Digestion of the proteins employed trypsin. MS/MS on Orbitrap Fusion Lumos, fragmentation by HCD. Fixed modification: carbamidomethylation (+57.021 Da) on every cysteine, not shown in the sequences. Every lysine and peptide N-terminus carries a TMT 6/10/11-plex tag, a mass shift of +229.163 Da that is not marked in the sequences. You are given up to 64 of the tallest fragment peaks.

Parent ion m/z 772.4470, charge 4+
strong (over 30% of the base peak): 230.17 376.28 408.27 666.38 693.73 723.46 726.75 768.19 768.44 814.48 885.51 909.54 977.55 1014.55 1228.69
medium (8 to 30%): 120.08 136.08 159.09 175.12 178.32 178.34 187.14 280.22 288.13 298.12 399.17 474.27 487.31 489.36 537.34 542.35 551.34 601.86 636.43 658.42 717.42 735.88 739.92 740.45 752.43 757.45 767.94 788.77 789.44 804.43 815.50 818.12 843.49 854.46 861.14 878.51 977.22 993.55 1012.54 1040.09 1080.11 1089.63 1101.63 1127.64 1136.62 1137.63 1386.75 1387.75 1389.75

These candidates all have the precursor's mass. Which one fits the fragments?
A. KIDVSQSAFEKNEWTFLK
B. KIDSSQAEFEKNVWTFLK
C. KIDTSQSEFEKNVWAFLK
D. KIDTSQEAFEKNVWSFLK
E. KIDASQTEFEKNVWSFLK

E
Number of matched b and y ions: 5 for A, 6 for B, 5 for C, 17 for D and 21 for E.

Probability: 99%
Peak annotations:
120.08: imm(F)
159.09: imm(W)
230.17: whole tag
376.28: y1
408.27: b3^2
487.31: b5^2
489.36: y2
551.34: b6^2
601.86: b7^2
636.43: y3
666.38: b8^2
693.73: b12^3
723.46: y4
726.75: b13^3
739.92: b9^2
740.45: y8^2
767.94: parent-18^4
768.19: parent-17^4
768.44: parent-17^4 iso1
788.77: b14^3
804.43: b10^2
878.51: y10^2
909.54: y5
993.55: y12^2
1040.09: b12^2
1089.63: b13^2
1136.62: y15^2